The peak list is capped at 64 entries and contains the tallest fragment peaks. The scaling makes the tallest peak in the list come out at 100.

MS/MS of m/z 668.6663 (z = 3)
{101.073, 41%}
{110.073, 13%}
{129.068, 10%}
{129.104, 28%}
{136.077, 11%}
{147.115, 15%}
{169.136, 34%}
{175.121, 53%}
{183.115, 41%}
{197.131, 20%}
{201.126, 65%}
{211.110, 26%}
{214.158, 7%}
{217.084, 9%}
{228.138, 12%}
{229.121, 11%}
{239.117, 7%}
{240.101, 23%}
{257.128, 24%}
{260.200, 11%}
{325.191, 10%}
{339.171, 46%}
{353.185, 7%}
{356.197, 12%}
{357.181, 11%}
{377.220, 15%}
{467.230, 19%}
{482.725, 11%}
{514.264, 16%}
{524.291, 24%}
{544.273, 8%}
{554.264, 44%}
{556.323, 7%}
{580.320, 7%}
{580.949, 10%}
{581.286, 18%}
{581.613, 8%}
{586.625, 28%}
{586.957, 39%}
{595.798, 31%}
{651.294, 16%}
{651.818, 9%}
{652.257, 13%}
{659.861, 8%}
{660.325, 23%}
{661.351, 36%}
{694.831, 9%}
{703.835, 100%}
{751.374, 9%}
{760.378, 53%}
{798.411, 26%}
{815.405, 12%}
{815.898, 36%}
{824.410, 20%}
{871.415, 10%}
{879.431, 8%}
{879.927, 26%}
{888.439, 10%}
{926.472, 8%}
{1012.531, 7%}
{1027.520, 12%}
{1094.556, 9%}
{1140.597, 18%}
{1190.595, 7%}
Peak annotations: 101.073 Imm-Q, 110.073 Imm-H, 136.077 Imm-Y, 175.121 y1, 201.126 a2, 211.110 b2-H2O, 217.084 SE internal, 228.138 VQ internal, 229.121 b2, 257.128 QQ internal, 339.171 b3-H2O, 356.197 VQQ internal, 357.181 b3, 377.220 y3, 467.230 b4-H2O, 514.264 y8^2, 524.291 y4, 580.320 b5-H2O, 595.798 y9^2, 660.325 y10^2, 661.351 y5, 694.831 y11-H2O^2, 703.835 y11^2, 751.374 y12-H2O^2, 760.378 y12^2, 798.411 y6, 815.405 y13-H2O^2, 815.898 y13-NH3^2, 824.410 y13^2, 879.431 y14-H2O^2, 879.927 y14-NH3^2, 888.439 y14^2, 926.472 y7, 1027.520 y8, 1190.595 y9
Possible sequences: {"EVQQLSEYTQHHFTTR": "almost certain, 99%"}
PTMs: none
Molecular formula: C87H130N26O29
Calculated mass: 2002.9497 Da
Precursor mass error: +13.6 ppm
Observed mass: 2002.977 Da
Order not fixed by the main ion series: E1-V2

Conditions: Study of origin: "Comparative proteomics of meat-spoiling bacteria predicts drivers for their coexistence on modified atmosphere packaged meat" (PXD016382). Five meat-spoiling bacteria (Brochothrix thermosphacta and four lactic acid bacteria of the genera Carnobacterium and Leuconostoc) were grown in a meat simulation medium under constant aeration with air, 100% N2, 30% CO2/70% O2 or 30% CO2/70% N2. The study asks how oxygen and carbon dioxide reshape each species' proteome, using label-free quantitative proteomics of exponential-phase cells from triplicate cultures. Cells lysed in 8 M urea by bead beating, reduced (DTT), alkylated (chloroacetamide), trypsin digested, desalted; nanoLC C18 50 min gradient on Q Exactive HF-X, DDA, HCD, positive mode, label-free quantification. Peptides were generated by digestion with trypsin. Run on Q Exactive HF-X, fragmented with HCD.